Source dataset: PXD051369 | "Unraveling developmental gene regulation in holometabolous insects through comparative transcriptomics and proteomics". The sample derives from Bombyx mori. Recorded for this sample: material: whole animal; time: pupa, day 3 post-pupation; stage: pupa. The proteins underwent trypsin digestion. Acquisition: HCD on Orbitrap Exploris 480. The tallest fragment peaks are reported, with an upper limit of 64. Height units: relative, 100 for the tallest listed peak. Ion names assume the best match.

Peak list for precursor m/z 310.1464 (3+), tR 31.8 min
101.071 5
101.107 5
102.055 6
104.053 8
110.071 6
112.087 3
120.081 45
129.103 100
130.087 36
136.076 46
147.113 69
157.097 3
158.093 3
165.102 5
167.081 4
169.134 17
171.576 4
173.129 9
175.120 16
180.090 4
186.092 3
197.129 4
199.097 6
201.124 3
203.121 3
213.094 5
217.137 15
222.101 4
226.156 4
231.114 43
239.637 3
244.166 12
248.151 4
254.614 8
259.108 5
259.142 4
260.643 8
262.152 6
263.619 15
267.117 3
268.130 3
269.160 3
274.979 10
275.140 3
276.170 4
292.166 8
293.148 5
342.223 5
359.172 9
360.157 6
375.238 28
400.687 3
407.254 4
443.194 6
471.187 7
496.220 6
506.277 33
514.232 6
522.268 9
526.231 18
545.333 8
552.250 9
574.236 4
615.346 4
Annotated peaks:
y1 +K	147.113
y6(2+)	400.687
b3 +QVM	359.172
y1-H2O	129.103
y1-NH3	130.087
y2-H2O	292.166
y2-NH3	293.148
y4-H2O	552.250
b4-NH3	471.187
a1	101.071
internal-VME	360.157
imm(K)	101.107
imm(E)	102.055
imm(M)	104.053
imm(Y)	136.076
Candidate: QVMEMYK
Match probability: 80%
Other contenders: something unlisted - 20%
Neutral mass: 927.417 Da